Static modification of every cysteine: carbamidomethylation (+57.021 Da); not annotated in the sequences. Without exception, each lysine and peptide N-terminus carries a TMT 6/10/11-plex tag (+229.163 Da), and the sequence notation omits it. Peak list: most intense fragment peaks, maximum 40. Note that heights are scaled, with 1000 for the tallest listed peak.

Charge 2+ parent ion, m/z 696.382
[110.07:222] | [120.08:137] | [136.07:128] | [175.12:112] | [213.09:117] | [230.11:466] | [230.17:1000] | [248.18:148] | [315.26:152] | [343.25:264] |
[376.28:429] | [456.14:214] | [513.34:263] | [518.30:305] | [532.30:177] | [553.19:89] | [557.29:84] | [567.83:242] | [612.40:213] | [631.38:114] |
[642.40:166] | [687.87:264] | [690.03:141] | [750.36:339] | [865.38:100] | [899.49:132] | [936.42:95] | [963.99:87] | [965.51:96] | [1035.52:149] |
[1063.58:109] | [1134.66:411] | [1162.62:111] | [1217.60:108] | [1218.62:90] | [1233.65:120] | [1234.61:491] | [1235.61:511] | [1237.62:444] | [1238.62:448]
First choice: LIAN[Deamidated]TLCNSR
Reliability: likely, 70%
Annotation:
[110.07:222] <n/a> | [120.08:137] <n/a> | [136.07:128] <n/a> | [175.12:112] <y_1> | [213.09:117] <n/a> | [230.11:466] <n/a> | [230.17:1000] <cleaved tag> | [248.18:148] <n/a> | [315.26:152] <a_1> | [343.25:264] <b_1> |
[376.28:429] <n/a> | [456.14:214] <n/a> | [513.34:263] <n/a> | [518.30:305] <n/a> | [532.30:177] <n/a> | [553.19:89] <n/a> | [557.29:84] <n/a> | [567.83:242] <n/a> | [612.40:213] <n/a> | [631.38:114] <n/a> |
[642.40:166] <b_4> | [687.87:264] <parent-NH3 2+> | [690.03:141] <n/a> | [750.36:339] <y_6> | [865.38:100] <y_7> | [899.49:132] <n/a> | [936.42:95] <y_8> | [963.99:87] <n/a> | [965.51:96] <n/a> | [1035.52:149] <n/a> |
[1063.58:109] <n/a> | [1134.66:411] <n/a> | [1162.62:111] <n/a> | [1217.60:108] <n/a> | [1218.62:90] <n/a> | [1233.65:120] <n/a> | [1234.61:491] <n/a> | [1235.61:511] <n/a> | [1237.62:444] <n/a> | [1238.62:448] <n/a>

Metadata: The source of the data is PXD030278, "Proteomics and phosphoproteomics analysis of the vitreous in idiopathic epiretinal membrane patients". The sample under study is from Homo sapiens. Recorded for this sample: material: vitreous humor. The sample was digested using trypsin. Mass spectrometer Orbitrap Exploris 480, fragmentation HCD.